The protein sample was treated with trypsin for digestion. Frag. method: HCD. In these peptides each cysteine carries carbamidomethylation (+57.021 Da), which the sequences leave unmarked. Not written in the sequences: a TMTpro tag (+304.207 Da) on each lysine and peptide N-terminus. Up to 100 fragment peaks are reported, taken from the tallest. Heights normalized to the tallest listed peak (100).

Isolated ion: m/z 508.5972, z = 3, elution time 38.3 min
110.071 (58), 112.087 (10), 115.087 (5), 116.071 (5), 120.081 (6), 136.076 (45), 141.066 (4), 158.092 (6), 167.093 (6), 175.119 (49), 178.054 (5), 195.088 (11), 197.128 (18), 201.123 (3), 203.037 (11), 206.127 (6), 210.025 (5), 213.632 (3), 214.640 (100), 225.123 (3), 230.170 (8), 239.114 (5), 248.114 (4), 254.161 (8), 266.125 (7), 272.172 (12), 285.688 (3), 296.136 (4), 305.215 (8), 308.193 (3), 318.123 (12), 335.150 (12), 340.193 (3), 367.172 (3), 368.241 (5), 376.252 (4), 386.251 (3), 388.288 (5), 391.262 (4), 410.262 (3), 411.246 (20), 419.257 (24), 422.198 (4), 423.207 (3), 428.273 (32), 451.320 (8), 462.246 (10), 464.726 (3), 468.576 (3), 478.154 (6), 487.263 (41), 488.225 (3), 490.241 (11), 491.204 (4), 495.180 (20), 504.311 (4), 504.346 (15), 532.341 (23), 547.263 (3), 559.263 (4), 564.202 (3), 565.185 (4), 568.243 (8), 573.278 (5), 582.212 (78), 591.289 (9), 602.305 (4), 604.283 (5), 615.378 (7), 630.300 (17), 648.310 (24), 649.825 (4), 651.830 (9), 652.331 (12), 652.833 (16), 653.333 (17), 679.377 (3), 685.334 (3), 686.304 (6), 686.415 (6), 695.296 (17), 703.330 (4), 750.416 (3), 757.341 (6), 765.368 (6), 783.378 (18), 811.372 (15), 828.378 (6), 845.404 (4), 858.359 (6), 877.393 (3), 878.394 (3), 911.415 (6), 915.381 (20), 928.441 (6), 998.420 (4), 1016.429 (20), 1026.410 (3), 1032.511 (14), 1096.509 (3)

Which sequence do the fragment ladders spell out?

Precursor at m/z 508.5972 and 3+, hence neutral mass 1522.770 Da.

y series | from C-terminus | start H2O + H+ (19.018):
y1 175.119: +156.101 = R
y3 428.273: +253.154 = a gap that may be P + R (this step gives no order)
y5 703.330: +275.057 = a gap that may be C(+57.02) + D (this step gives no order)
y7 845.404: +142.074 = tentatively A + A
MH+ exceeds the last y ion by 678.37, corresponding to unidentified residues

The b series goes from the N-terminus, and its starting value is a proton (1.007):
b1 419.257: +418.250 = N with the terminal +304.21
b2 532.341: +113.084 = L/I
b3 679.377: +147.036 = M(+15.99)
b4 750.416: +71.039 = A
b? 1096.509: +346.093 = a gap that may be C(+57.02) + W (this step gives no order)
Step from the last b ion to MH+ less water: 409.26 = unidentified residues

b 750.416 plus y 703.330 differs from the neutral mass plus two protons by 71.04 = A

Combined: NLM(ox)AA[275.057][253.154]R. These steps give only the mass of each gap. L = Leu or Ile.

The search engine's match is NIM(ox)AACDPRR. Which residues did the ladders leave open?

275.057 Da is C(cam)D, whose residues add up to 275.058.
253.154 Da is PR, whose residues add up to 253.154.
The peptide's calculated mass is 1522.767 Da.

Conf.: 99%
Identified fragments: 214.640 (y3^2+) | 175.119 (y1) | 487.263 (precursor-CH4SO^3+) | 428.273 (y3) | 419.257 (b1) | 532.341 (b2) | 411.246 (y3-NH3) | 504.346 (a2) | 1032.511 (b7-CH4SO) | 112.087 (immonium R-NH3) | 305.215 (cleaved tag) | 615.378 (b3-CH4SO) | 828.378 (y7-NH3) | 686.304 (y5-NH3) | 158.092 (y1-NH3) | 686.415 (b4-CH4SO) | 757.341 (y6-NH3) | 928.441 (y8-CH4SO) | 206.127 (y3-NH3^2+) | 845.404 (y7) | 391.262 (a1) | 703.330 (y5) | 1096.509 (b7) | 679.377 (b3) | 410.262 (y3-H2O) | 750.416 (b4) | 423.207 (y7^2+)